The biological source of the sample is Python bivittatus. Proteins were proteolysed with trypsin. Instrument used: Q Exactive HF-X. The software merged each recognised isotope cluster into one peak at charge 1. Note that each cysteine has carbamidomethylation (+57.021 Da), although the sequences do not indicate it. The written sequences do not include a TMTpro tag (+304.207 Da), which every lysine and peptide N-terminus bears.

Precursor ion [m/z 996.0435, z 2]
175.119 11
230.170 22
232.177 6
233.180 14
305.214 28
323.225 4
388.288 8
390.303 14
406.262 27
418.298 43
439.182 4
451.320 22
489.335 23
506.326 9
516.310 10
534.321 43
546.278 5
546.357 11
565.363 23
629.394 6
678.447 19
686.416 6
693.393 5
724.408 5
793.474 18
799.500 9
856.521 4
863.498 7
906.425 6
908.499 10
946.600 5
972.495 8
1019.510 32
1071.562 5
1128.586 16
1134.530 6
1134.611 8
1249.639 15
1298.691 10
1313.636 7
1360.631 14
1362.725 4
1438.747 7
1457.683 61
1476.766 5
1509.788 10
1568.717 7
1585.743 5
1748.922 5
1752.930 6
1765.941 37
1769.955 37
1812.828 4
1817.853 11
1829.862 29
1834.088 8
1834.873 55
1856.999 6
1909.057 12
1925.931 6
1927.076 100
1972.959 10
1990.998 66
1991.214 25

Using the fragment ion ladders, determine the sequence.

For precursor m/z 996.0435 and charge 2+: neutral mass 1990.072 Da.

y-ion ladder, read starting at the C-terminus, from H2O plus a proton (19.018):
y1 451.320: +432.302 = K(+304.21)
y2 565.363: +114.043 = N
y3 678.447: +113.084 = L/I
y4 793.474: +115.027 = D
y5 908.499: +115.025 = D
y6 1071.562: +163.063 = Y
y7 1128.586: +57.024 = G
y9 1298.691: +170.105 = possibly A + V, or G + L/I
How far from the last y ion to MH+? 692.39 = an unread stretch

b ladder as read from the N-terminus, with a proton (1.007) as the base:
b1 418.298: +417.291 = L/I with the terminal +304.21
b2 489.335: +71.037 = A
b3 546.357: +57.022 = G
b4 693.393: +147.036 = M(+15.99)
b6 863.498: +170.105 = possibly A + V, or G + L/I
b ion 1313.636: +450.138 = an unread stretch
End of the b ladder to MH+ - H2O: 659.43 = an unread stretch

Combined: LAGM[Oxidation]<gap 170.105>GYDDLNK. These steps give only the mass of each gap. Each L may be isoleucine.

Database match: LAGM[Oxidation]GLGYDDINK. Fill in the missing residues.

170.105 Da is GL, whose residues add up to 170.106.
Whole peptide: calculated 1990.069 Da, measured 1990.072.

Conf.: very strong
Matched peaks: intact tag = 305.21, a1 = 390.30, b1 = 418.30, y1 = 451.32, b2 = 489.34, b3 = 546.36, y2 = 565.36, b4-64 = 629.39, y3 = 678.45, b5-64 = 686.42, b4 = 693.39, y4 = 793.47, b6-64 = 799.50, b7-64 = 856.52, b6 = 863.50, y5 = 908.50, y6 = 1071.56, y7 = 1128.59, b9-64 = 1134.61, b10-64 = 1249.64, y9 = 1298.69, b10 = 1313.64, b11-64 = 1362.73, y11-64 = 1438.75, b12-64 = 1476.77, y12-64 = 1509.79